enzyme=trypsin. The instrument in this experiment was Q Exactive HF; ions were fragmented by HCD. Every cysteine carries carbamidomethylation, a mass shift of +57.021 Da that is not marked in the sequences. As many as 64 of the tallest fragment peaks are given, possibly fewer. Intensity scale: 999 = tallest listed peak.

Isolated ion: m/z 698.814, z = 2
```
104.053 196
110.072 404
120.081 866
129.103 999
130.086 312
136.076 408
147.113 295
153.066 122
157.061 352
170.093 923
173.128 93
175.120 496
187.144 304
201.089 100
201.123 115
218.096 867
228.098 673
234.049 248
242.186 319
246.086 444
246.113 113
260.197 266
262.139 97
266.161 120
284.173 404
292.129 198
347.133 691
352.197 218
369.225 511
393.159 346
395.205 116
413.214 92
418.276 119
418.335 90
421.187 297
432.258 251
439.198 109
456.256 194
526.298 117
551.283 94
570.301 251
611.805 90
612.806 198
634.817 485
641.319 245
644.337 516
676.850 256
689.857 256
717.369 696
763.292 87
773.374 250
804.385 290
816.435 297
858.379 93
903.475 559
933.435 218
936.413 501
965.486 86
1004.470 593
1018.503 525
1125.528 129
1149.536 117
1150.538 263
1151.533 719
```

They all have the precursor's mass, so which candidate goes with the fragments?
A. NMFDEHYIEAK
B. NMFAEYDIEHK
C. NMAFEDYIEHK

Answer B: NMFAEYDIEHK. The number of matched b and y ions is 5 for A, 11 for B and 8 for C.

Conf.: confident
Matched peaks:
104.053	imm(M)
110.072	imm(H)
120.081	imm(F)
129.103	y1-H2O
130.086	y1-NH3
136.076	imm(Y)
147.113	y1
218.096	a2
246.086	b2
266.161	y2-H2O
284.173	y2
393.159	b3
395.205	y3-H2O
413.214	y3
526.298	y4
641.319	y5
804.385	y6
933.435	y7
1004.470	y8
1151.533	y9
Probably co-isolated: SSAMDSVFNSPPR [z=2] - y1 175.120, y3 369.225, y4 456.256, y5 570.301, y6 717.369, y7 816.435, y10 1149.536